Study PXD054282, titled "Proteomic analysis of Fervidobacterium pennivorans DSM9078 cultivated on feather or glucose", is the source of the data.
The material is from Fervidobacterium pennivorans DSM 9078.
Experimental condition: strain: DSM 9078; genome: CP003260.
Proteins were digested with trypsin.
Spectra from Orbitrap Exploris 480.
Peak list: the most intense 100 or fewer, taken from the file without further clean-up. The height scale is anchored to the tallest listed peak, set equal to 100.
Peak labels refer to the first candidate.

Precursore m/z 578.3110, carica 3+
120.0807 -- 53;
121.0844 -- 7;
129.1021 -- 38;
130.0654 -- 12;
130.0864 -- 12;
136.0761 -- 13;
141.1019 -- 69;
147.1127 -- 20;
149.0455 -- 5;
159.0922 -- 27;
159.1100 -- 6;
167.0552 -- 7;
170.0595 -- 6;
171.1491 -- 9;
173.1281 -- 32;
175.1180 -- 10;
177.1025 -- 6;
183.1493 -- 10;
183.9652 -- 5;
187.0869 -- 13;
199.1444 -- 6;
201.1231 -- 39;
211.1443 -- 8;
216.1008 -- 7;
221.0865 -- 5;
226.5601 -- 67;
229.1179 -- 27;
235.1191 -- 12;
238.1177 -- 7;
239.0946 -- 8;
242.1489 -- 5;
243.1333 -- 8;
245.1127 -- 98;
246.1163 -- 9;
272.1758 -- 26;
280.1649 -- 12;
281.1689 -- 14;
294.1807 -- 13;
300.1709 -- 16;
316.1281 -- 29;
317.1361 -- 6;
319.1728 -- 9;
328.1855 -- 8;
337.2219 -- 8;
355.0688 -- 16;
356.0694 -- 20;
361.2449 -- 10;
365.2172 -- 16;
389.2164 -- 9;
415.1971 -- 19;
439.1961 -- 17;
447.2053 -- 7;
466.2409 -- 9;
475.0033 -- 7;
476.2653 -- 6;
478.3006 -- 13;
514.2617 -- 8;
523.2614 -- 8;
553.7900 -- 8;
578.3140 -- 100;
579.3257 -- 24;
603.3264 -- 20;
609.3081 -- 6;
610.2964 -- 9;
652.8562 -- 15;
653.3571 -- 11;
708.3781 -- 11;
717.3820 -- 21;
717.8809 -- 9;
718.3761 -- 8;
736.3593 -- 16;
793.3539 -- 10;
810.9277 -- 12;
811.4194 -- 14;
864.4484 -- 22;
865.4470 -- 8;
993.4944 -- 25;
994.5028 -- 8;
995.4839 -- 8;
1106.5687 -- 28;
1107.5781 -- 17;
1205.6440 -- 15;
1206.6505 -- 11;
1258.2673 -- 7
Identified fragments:
m/z 147.11: y1
m/z 361.24: y3
m/z 736.36: y6
m/z 864.45: y7
m/z 993.49: y8
m/z 1106.57: y9
m/z 553.79: y9^2+
m/z 1205.64: y10
m/z 603.33: y10^2+
m/z 652.86: y11^2+
m/z 717.38: y12^2+
m/z 300.17: b2
m/z 129.10: y1-18
m/z 130.09: y1-17
m/z 708.38: y12-18^2+
m/z 272.18: a2
m/z 578.31: p^3+
m/z 328.19: int. EVV
m/z 415.20: int. WEV
m/z 159.09: Imm-W
m/z 653.36: y11^2+ 13C
m/z 717.88: y12^2+ 13C
m/z 718.38: y12^2+ 13C2
m/z 865.45: y7 13C
m/z 994.50: y8 13C
m/z 1107.58: y9 13C
m/z 1206.65: y10 13C
Sequences that fit:
- IWEVVLEKMEDTLK (99%)
Modifications: none; Molecular formula: C79H129N17O24S; Calculated monoisotopic mass: 1731.9117 Da; Explained intensity: 37%; Cleavages seen: 9 of 13; Protein: Rrf2 family protein, putative transcriptional regulator (Ferpe_2044, H9UEZ8); Location: 107-120; Taxon: Fervidobacterium pennivorans